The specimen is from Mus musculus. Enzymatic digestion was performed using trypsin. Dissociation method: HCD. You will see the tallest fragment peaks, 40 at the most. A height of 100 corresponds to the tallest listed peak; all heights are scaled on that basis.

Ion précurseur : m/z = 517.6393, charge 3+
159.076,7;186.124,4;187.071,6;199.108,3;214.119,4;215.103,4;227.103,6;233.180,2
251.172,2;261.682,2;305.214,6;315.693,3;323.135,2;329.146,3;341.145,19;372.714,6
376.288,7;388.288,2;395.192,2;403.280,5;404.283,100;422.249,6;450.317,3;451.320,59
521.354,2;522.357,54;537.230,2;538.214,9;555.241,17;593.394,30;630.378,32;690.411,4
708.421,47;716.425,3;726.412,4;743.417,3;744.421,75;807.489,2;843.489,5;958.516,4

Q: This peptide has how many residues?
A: Peptide length = 9 residues.

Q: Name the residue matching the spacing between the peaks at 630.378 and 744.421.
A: Observed difference: 114.043. Matching residue: asparagine (N). Residue mass: 114.043.

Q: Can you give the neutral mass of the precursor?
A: 1549.896 Da, i.e. (m/z − 1.00728) × 3.

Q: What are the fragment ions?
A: [(451.320, "y1+ +K[TMTpro]"), (522.357, "y2+ +A"), (261.682, "y2++"), (593.394, "y3+ +A"), (708.421, "y4+ +D"), (807.489, "y5+ +V"), (404.283, "b1+ +[TMTpro]-V"), (630.378, "b3+ +PE"), (744.421, "b4+ +N"), (843.489, "b5+ +V"), (958.516, "b6+ +D"), (690.411, "y4-H2O+"), (726.412, "b4-H2O+"), (376.288, "a1+"), (716.425, "a4+"), (159.076, "int(DA-CO)"), (186.124, "int(NV-CO)"), (187.071, "int(DA)"), (199.108, "int(PE-CO)"), (214.119, "int(NV)"), (215.103, "int(VD)"), (227.103, "int(PE)"), (323.135, "int(PEN-H2O)"), (329.146, "int(NVD)"), (341.145, "int(PEN)"), (555.241, "int(PENVD)"), (305.214, "whole tag")]

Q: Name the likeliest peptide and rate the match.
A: [TMTpro]-VPENVDAAK[TMTpro]
Probability: 99%
Runners-up: nothing close